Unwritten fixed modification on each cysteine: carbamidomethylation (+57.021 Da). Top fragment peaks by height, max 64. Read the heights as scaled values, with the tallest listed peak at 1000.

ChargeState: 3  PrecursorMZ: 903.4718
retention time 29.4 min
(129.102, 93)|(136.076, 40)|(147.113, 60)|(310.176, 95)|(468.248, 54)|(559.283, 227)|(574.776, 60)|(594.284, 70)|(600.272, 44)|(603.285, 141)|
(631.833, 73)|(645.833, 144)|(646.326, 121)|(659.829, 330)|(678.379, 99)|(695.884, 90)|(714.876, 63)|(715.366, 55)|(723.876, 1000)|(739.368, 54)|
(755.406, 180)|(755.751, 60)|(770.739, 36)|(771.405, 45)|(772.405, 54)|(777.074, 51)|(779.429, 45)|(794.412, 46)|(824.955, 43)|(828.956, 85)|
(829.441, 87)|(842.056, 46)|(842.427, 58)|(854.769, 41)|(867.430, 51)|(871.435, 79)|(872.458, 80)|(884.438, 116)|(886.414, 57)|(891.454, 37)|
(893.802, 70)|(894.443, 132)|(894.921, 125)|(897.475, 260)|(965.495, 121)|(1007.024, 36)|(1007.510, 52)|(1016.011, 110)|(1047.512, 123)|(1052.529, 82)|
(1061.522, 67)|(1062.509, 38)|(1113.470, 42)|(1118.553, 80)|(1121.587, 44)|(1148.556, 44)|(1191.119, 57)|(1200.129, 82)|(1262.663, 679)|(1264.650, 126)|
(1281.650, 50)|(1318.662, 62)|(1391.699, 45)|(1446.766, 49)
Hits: {"SPSGDRPAVGHSGLKPLSGETPLSAYK": "99%"}
PTMs: none; Molecular formula: C118H190N34O39; Error: +0.2 ppm; Backbone bonds with an ion: 15 of 26
Peaks accounted for: 723.876 is b15^2+, 1262.663 is y12, 659.829 is b14^2+, 897.475 is parent-H2O^3+, 603.285 is b13^2+, 965.495 is y9, 1016.011 is b21^2+, 678.379 is y6, 310.176 is y2, 129.102 is y1-H2O, 695.884 is y13^2+, 828.956 is b17^2+, 1200.129 is b25^2+, 1052.529 is y10, 872.458 is b18^2+, 631.833 is y12^2+, 594.284 is b13-H2O^2+, 1061.522 is b11, 714.876 is b15-H2O^2+, 1318.662 is b14, 574.776 is b12^2+, 147.113 is y1, 1191.119 is b25-H2O^2+, 715.366 is b15-NH3^2+, 772.405 is b16^2+, 468.248 is y4, 1007.510 is b21-NH3^2+, 867.430 is b9, 1281.650 is b26^2+, 1446.766 is b15, 779.429 is y7, 1148.556 is b12, 600.272 is b6, 136.076 is immonium Y, 891.454 is y8-NH3, 1007.024 is b21-H2O^2+

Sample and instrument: Peptides were fragmented with HCD. Material: synthetic peptides.